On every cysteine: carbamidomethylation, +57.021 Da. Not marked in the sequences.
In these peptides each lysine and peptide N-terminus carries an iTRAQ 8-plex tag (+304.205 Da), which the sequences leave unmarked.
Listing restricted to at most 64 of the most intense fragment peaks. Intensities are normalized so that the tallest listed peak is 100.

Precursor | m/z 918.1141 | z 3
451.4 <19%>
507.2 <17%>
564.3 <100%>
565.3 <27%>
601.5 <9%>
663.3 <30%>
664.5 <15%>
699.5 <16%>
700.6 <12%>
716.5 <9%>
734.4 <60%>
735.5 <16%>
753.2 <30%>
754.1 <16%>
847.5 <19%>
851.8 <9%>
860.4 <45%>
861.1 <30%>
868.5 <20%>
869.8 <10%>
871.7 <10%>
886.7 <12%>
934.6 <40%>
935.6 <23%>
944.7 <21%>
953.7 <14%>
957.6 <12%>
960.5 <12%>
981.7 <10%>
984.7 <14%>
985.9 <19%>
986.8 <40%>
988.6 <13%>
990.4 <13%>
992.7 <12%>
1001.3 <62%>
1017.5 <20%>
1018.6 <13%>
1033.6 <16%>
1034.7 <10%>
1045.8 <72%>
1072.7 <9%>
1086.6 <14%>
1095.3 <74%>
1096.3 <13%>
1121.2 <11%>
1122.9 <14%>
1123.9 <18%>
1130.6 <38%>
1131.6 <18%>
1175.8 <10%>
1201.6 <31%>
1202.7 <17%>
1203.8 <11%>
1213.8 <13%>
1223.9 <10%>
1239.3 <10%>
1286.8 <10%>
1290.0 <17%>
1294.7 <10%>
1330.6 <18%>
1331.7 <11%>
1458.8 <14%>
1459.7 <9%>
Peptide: FIECYIAEQNM(ox)VSIAVGCATR
Confidence: confident, 99%
Could also be: nothing close
PTMs: oxidation on M11; Elemental formula: C111[13C]7H190N31[15N]O37S3; Theoretical neutral mass: 2751.3337 Da; Precursor mass error: -4.8 ppm; Neutral mass: 2751.320 Da
Peak labels: 507.2 = y4; 564.3 = y5; 663.3 = y6; 734.4 = y7; 847.5 = y8; 934.6 = y9; 1033.6 = y10; 1294.7 = y12; 868.5 = y16^2; 1017.5 = b5; 1130.6 = b6; 1201.6 = b7; 1330.6 = b8; 1458.8 = b9; 860.4 = b11^2; 953.7 = b13^2; 1045.8 = b15^2; 1095.3 = b16^2; 1123.9 = b17^2; 1239.3 = b19^2; 1290.0 = b20^2; 944.7 = b13-H2O^2; 1001.3 = b14-H2O^2; 664.5 = y6 isotope; 735.5 = y7 isotope; 935.6 = y9 isotope; 1018.6 = b5 isotope; 1034.7 = y10 isotope; 1131.6 = b6 isotope; 1202.7 = b7 isotope; 1331.7 = b8 isotope; 1459.7 = b9 isotope

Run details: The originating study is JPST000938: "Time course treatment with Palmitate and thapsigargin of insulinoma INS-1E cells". Sample species: Rattus rattus. Experimental condition: material: INS-1E insulinoma cells; strain: INS-1E. Peptides were produced with trypsin as the protease. Spectra were recorded on LTQ Orbitrap Velos using CID fragmentation. The fragment scans are low resolution (about ±0.5 m/z).